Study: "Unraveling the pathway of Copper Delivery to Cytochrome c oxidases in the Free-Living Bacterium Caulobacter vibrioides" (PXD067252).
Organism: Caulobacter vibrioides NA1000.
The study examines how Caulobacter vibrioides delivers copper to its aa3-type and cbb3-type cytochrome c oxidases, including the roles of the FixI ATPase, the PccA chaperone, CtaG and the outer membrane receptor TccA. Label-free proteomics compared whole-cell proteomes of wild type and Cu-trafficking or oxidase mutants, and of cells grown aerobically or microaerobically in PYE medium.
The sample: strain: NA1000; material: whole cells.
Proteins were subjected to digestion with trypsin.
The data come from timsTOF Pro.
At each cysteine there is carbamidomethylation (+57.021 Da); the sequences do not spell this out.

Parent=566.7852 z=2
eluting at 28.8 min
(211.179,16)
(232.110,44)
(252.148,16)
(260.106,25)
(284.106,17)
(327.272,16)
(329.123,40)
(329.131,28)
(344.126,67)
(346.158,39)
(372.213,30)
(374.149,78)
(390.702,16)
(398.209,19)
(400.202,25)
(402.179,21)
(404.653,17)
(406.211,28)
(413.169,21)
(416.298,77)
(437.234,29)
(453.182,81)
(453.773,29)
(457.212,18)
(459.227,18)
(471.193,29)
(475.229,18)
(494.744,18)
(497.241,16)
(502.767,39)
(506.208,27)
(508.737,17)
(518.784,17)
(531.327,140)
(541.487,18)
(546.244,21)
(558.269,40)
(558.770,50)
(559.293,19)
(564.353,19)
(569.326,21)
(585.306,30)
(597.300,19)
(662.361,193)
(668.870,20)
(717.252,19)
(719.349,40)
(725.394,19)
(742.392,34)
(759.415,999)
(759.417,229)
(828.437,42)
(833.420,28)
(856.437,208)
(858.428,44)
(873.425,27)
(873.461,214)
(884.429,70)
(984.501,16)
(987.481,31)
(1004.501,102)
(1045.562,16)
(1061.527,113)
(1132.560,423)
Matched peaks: {"416.298": "y3 +LKR", "531.327": "y4 +D", "662.361": "y5 +M", "759.417": "y6 +P", "873.461": "y7 +N", "437.234": "y7²⁺", "1004.501": "y8 +M", "1061.527": "y9 +G", "260.106": "b3 +AGM", "374.149": "b4 +N", "742.392": "y6-NH3", "856.437": "y7-NH3", "987.481": "y8-NH3", "232.110": "a3", "558.269": "precursor-NH3²⁺", "1132.560": "precursor", "344.126": "PMD internal", "457.212": "PMDL internal", "585.306": "PMDLK internal", "558.770": "precursor-NH3²⁺+i"}
Suggested sequence: AGMNPMDLKR (0.99)
Modifications: none
Chemical formula: C46H81N15O14S2
Cleavages seen: 7 of 9
Protein match: Chaperonin GroEL (groEL, B8H163)
Species: Caulobacter vibrioides
Precursor neutral mass: 1131.556 Da
Termini: one end was not made by the enzyme